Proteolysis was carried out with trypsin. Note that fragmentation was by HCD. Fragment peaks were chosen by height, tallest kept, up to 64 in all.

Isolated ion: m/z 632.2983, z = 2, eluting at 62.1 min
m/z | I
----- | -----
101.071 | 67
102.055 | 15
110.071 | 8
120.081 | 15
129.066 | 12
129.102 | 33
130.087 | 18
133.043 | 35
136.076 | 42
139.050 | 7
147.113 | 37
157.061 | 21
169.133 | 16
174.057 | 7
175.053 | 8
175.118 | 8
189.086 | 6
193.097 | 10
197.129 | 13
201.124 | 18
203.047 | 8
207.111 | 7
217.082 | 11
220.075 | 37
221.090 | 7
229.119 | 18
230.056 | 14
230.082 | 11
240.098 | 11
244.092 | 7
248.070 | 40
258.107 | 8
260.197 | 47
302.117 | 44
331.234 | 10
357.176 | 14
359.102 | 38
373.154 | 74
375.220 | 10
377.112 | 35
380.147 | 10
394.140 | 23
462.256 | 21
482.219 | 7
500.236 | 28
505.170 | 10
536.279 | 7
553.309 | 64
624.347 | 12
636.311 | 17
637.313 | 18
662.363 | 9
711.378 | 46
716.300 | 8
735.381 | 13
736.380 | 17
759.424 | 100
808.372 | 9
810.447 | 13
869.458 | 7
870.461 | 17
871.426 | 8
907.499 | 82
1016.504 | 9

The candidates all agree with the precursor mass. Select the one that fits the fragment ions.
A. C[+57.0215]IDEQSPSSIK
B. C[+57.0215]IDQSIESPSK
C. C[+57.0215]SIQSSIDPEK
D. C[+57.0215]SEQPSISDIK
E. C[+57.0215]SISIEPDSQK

D fits best.

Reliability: 0.99
What each peak is: 759.424 y_7; 101.071 Imm-Q; 260.197 y_2; 248.070 b_2; 359.102 b_3-H2O; 220.075 a_2; 147.113 y_1; 133.043 a_1; 377.112 b_3; 129.102 y_1-H2O; 500.236 internal-PSISD; 462.256 y_4; 130.087 y_1-NH3; 870.461 y_8-NH3; 102.055 Imm-E; 230.056 b_2-H2O; 505.170 b_4; 375.220 y_3